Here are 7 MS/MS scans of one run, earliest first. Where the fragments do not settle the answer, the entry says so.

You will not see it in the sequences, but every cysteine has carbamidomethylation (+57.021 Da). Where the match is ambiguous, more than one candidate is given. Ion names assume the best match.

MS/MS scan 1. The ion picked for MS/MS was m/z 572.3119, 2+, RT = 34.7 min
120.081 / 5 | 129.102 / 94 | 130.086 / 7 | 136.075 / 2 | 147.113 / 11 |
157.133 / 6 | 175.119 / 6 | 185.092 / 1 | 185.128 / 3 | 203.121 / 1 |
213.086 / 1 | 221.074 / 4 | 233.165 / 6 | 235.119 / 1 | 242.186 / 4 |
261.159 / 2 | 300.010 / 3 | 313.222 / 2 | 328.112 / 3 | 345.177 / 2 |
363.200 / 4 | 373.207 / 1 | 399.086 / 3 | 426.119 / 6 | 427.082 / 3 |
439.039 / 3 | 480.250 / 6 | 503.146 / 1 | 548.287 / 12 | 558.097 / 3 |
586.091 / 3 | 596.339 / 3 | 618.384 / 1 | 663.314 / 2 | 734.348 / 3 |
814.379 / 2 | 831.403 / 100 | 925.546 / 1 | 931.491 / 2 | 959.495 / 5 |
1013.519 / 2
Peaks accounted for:
ion	m/z
y1+ +R	175.119
y4+ +MLE	548.287
y5+ +N(+0.98)	663.314
y6+ +A	734.348
y7+ +P	831.403
y8+ +K	959.495
y8++	480.250
b2+ +AL	185.128
b3+ +K	313.222
b6+ +PAN(+0.98)	596.339
y7-NH3+	814.379
a2+	157.133
int. LK	242.186
Interpretation: ALKPAN(+0.98)MLER
P(correct): 99%
Lower-ranked matches: none
Formula: C49H86N14O15S | Protein match: N-alpha-acetyltransferase 15, NatA auxiliary subunit (NAA15, Q9BXJ9)

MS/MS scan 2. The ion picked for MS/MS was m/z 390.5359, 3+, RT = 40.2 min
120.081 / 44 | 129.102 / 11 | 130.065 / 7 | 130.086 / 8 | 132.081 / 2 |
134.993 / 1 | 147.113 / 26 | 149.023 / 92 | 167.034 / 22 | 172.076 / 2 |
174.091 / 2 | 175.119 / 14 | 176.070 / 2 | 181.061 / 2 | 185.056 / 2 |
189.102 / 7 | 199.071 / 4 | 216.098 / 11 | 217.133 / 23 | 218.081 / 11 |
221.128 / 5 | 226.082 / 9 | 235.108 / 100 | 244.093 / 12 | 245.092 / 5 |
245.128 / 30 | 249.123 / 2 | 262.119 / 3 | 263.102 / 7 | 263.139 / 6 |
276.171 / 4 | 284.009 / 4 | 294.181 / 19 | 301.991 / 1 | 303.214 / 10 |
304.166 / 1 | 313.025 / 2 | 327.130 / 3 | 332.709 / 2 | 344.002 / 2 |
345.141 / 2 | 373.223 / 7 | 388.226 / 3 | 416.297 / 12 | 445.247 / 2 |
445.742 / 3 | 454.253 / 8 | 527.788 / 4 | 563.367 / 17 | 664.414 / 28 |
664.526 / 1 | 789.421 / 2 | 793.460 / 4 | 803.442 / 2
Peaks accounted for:
ion	m/z
y1+ +R	175.119
y2+ +K	303.214
y3+ +L	416.297
y4+ +F	563.367
y5+ +T	664.414
y5++	332.709
y6+ +E	793.460
y7++ +N	454.253
y8++ +F	527.788
b2+ +N(+0.98)F	263.102
y6-H2O++	388.226
y7-H2O++	445.247
y7-NH3++	445.742
b2-H2O+	245.092
a2+	235.108
int. NE-CO	216.098
int. TF-CO	221.128
int. NE-H2O	226.082
int. NE	244.093
int. TF	249.123
int. FN	262.119
int. NET-H2O	327.130
int. NET	345.141
imm(F)	120.081
Interpretation: N(+0.98)FNETFLKR
P(correct): 98%
Lower-ranked matches: none
Formula: C53H80N14O16 | Protein match: N-alpha-acetyltransferase 15, NatA auxiliary subunit (NAA15, Q9BXJ9)

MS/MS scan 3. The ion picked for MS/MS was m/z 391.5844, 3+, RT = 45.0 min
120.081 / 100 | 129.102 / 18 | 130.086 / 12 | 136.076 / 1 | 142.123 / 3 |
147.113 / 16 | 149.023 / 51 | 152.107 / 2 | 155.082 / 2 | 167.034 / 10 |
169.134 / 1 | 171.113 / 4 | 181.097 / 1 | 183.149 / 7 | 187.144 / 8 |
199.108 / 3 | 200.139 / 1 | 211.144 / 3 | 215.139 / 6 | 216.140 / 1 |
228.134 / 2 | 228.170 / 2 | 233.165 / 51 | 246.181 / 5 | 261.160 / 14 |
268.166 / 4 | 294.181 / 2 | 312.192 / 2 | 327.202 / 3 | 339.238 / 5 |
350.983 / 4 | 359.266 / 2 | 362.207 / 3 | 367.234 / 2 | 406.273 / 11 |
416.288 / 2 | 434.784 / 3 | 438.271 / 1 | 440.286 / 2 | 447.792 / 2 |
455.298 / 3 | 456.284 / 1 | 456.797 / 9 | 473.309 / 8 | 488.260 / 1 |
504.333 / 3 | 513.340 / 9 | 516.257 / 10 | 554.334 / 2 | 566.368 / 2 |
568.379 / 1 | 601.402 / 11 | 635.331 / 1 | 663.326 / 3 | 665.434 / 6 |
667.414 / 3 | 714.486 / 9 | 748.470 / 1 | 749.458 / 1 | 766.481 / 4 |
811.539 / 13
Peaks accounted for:
ion	m/z
y1+ +K	147.113
y2+ +V	246.181
y3+ +L	359.266
y4+ +N	473.309
y5+ +K	601.402
y6+ +L	714.486
y7+ +P	811.539
y7++	406.273
y8++ +T	456.797
y9++ +L	513.340
b2+ +FL	261.160
b3+ +T	362.207
y1-H2O+	129.102
y1-NH3+	130.086
y2-H2O+	228.170
y4-H2O+	455.298
y4-NH3+	456.284
y8-H2O++	447.792
y9-H2O++	504.333
b5-H2O+	554.334
a2+	233.165
int. TP-CO	171.113
int. TP-H2O	181.097
int. PL-CO	183.149
int. LT-CO	187.144
int. TP	199.108
int. NL-CO	200.139
int. PL	211.144
int. LT	215.139
int. NL	228.134
int. LTP-H2O	294.181
int. LTP	312.192
int. NLV	327.202
int. PLK	339.238
int. TPLK	440.286
int. PLKNL	566.368
int. PLKNLV	665.434
imm(F)	120.081
Interpretation: FLTPLKNLVK
P(correct): 99%
Lower-ranked matches: none
Formula: C57H97N13O13 | Protein match: N-alpha-acetyltransferase 15, NatA auxiliary subunit (NAA15, Q9BXJ9)

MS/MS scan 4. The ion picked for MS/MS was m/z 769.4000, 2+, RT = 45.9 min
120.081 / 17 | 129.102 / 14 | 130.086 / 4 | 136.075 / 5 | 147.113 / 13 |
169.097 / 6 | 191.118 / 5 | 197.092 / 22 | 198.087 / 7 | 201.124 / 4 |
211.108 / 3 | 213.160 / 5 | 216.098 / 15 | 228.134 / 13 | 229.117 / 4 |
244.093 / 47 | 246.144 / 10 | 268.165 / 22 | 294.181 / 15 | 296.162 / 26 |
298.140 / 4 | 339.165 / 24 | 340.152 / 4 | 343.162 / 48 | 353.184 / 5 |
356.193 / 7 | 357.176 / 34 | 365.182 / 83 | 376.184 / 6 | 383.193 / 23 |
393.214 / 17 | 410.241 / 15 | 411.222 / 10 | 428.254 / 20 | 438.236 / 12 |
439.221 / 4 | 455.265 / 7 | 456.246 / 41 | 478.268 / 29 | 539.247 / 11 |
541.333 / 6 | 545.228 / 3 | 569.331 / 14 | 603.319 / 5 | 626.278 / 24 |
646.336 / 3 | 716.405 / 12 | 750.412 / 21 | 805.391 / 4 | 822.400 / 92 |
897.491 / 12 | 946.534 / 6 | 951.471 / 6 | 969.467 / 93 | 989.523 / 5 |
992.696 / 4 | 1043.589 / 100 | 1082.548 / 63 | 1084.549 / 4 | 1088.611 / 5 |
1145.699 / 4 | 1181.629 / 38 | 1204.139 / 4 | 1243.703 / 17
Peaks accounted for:
ion	m/z
y1+ +K	147.113
y3+ +ND	376.184
y4+ +Y	539.247
y5+ +S	626.278
y7+ +PV	822.400
y8+ +F	969.467
y9+ +I	1082.548
y10+ +V	1181.629
b2+ +LN(+0.98)	229.117
b3+ +Q	357.176
b4+ +V	456.246
b5+ +I	569.331
b6+ +F	716.405
y1-H2O+	129.102
y1-NH3+	130.086
y8-H2O+	951.471
y11-H2O++	646.336
b2-H2O+	211.108
b3-H2O+	339.165
b3-NH3+	340.152
b4-H2O+	438.236
b4-NH3+	439.221
a2+	201.124
a4+	428.254
a5+	541.333
int. VI	213.160
int. N(+0.98)Q-CO	216.098
int. QV	228.134
int. N(+0.98)Q	244.093
int. N(+0.98)QV	343.162
imm(F)	120.081
imm(Y)	136.075
Interpretation: LN(+0.98)QVIFPVSYNDK
P(correct): 70%
Lower-ranked matches: LNQ(+0.98)VIFPVSYNDK (prob. 25%)
Same sequence; the site is what is uncertain.
Protein match: N-alpha-acetyltransferase 50 (NAA50, Q9GZZ1)

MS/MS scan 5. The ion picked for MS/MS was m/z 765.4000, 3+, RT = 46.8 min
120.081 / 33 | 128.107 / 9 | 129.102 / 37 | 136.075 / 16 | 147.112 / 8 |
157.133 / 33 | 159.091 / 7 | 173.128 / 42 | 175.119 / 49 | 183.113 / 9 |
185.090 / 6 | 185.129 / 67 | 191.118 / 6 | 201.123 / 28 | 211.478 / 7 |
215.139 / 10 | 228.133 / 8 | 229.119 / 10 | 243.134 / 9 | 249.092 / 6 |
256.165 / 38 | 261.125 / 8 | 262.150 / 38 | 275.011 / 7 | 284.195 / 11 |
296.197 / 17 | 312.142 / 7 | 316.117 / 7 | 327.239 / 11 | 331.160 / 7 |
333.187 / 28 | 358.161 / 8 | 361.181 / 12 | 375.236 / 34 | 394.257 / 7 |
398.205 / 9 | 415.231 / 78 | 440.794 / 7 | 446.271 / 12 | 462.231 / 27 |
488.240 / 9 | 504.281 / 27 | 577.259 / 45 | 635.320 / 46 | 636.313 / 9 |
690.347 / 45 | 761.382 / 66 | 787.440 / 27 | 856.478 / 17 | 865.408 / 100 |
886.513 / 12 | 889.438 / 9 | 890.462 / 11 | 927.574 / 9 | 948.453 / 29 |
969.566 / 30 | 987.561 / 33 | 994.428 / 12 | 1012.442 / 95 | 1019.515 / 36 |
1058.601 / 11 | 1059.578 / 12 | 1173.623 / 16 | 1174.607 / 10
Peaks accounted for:
ion	m/z
y1+ +R	175.119
y2+ +S	262.150
y3+ +I	375.236
y4+ +E	504.281
y5+ +M	635.320
y7+ +TE	865.408
y8+ +M(+15.99)	1012.442
b2+ +VT	201.123
y8-H2O+	994.428
y10-CH4SO+	1174.607
b2-H2O+	183.113
b3-H2O+	296.197
a2+	173.128
int. EDL	358.161
Interpretation: VTIKKEDLELIM(+15.99)TEMEISR
P(correct): 90%
Lower-ranked matches: none
Formula: C98H172N24O34S2 | Protein match: Huntingtin-interacting protein K (HYPK, Q9NX55)

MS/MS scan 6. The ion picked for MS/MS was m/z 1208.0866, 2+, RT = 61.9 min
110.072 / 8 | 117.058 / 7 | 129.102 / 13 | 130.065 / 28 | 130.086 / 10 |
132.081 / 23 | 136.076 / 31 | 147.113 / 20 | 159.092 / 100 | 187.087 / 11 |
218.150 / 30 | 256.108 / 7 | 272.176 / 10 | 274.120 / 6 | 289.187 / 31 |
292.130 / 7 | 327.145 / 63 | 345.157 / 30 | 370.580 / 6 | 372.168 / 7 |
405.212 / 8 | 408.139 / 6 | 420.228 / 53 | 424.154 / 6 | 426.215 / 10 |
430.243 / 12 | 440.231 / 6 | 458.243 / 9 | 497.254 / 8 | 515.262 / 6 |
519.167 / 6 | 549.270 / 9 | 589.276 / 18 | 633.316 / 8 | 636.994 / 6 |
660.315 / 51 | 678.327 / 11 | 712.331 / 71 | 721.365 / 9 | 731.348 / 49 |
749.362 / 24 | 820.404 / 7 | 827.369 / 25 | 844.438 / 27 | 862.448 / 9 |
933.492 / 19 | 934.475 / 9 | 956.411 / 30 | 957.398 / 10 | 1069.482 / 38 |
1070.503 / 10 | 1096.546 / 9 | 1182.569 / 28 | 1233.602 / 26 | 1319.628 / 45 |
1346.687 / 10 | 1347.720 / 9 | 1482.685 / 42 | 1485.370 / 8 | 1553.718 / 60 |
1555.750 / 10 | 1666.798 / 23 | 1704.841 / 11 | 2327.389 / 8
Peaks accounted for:
ion	m/z
y1+ +K	147.113
y2+ +A	218.150
y3+ +A	289.187
y4+ +M	420.228
y5+ +E	549.270
y6+ +Y	712.331
y7+ +D	827.369
y8+ +E	956.411
y9+ +L	1069.482
y10+ +L	1182.569
y11+ +H	1319.628
y11++	660.315
y12+ +Y	1482.685
y13+ +A	1553.718
y14+ +I	1666.798
b3+ +ASW	345.157
b4+ +I	458.243
b5+ +G	515.262
b6+ +Y	678.327
b7+ +A	749.362
b8+ +I	862.448
b9+ +A	933.492
b10+ +Y	1096.546
b11+ +H	1233.602
b12+ +L	1346.687
y1-H2O+	129.102
y1-NH3+	130.086
b3-H2O+	327.145
b4-H2O+	440.231
b5-H2O+	497.254
b7-H2O+	731.348
b8-H2O+	844.438
a4+	430.243
a7+	721.365
int. SW-H2O	256.108
int. SW	274.120
int. GYA	292.130
int. AYH	372.168
int. IGYA	405.212
int. EDY	408.139
int. YEM	424.154
imm(H)	110.072
imm(Y)	136.076
imm(W)	159.092
Interpretation: ASWIGYAIAYHLLEDYEMAAK
P(correct): 99%
Lower-ranked matches: none
Formula: C113H163N25O32S | Protein match: N-alpha-acetyltransferase 15, NatA auxiliary subunit (NAA15, Q9BXJ9)

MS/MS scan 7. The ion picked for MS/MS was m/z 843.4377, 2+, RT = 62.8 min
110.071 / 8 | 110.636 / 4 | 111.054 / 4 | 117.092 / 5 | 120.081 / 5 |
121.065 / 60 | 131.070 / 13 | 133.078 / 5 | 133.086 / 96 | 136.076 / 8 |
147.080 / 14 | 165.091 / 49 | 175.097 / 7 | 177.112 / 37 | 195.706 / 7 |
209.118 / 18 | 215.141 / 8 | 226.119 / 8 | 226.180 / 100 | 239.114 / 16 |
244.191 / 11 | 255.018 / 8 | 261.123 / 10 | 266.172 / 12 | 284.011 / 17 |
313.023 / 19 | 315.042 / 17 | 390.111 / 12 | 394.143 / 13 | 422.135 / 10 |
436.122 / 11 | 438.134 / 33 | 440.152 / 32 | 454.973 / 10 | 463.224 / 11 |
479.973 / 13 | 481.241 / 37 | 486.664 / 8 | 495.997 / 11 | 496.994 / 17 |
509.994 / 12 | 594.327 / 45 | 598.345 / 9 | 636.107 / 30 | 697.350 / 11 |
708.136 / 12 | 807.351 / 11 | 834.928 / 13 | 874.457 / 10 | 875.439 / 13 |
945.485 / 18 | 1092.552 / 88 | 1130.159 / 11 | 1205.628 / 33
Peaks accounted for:
ion	m/z
y4+	598.345
y6+ +FE	874.457
y7+ +A	945.485
y8+ +F	1092.552
y9+ +L	1205.628
b4+	481.241
b5+ +L	594.327
b4-H2O+	463.224
a2+	215.141
prec-NH3++	834.928
imm(H)	110.071
imm(F)	120.081
imm(Y)	136.076
Interpretation: IETHLFAFEIYFR
P(correct): 90%
Lower-ranked matches: none
Formula: C83H116N18O20 | Protein match: N-alpha-acetyltransferase 15, NatA auxiliary subunit (NAA15, Q9BXJ9)

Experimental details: The sample derives from Homo sapiens. enzyme=trypsin. For these spectra the fragmentation method was HCD.